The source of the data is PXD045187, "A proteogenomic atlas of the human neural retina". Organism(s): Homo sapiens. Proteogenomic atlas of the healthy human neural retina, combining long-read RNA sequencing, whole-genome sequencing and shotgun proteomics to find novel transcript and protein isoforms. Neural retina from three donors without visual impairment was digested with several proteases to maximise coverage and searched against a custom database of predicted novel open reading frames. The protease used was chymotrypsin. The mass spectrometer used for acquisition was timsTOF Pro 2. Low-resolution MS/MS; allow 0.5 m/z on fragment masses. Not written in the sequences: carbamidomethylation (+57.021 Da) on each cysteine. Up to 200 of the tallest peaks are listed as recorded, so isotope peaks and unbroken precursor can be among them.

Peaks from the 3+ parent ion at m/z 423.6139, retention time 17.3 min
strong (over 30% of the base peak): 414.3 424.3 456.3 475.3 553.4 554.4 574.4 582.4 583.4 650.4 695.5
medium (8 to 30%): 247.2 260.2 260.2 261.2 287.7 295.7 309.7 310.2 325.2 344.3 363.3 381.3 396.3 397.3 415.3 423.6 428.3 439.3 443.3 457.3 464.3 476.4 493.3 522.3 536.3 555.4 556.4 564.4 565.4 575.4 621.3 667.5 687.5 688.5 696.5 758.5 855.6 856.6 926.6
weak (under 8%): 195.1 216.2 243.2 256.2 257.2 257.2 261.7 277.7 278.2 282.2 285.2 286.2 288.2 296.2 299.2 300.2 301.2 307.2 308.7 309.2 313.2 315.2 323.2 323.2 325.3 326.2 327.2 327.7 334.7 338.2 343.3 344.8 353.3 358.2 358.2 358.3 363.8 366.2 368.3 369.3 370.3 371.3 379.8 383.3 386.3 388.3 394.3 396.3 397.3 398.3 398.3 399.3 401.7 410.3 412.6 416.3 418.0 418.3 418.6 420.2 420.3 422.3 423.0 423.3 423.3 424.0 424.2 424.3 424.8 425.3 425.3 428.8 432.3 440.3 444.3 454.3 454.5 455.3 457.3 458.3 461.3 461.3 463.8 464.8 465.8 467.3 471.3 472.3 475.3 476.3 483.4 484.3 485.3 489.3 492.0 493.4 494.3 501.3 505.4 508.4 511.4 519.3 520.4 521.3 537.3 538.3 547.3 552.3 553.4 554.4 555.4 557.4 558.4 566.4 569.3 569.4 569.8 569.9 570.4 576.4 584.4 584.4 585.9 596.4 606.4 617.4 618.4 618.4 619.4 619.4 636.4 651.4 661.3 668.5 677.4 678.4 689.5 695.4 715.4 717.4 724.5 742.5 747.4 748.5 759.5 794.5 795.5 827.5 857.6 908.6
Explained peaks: 260.2 y2 +KL; 388.3 y3 +K; 475.3 y4 +S; 574.4 y5 +V; 287.7 y5^2; 687.5 y6 +L; 344.3 y6^2; 758.5 y7 +A; 855.6 y8 +P; 428.3 y8^2; 926.6 y9 +A; 381.3 y11^3 +TI; 343.3 b3 +KTI; 414.3 b4 +A; 582.4 b6 +PA; 695.5 b7 +L; 794.5 b8 +V; 556.4 y5-H2O; 325.2 b3-H2O; 396.3 b4-H2O; 493.3 b5-H2O; 564.4 b6-H2O; 415.3 b4 isotope; 476.3 y4 isotope; 575.4 y5 isotope; 696.5 b7 isotope; 759.5 y7 isotope; 856.6 y8 isotope
Possible peptides:
1. KTIAPALVSKKL [confident]
PTMs: none
Formula: C59H109N15O15
Monoisotopic mass: 1267.8228 Da
Precursor error: -2.3 ppm
Bonds covered: 9 of 11
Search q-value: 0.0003
Protein: Alpha-enolase (ENO1, P06733)
Protein positions: 71-82
Precursor neutral mass: 1267.820 Da
Specificity: one end was not made by the enzyme
Stretches of unproven order: T2-I3, K11-L12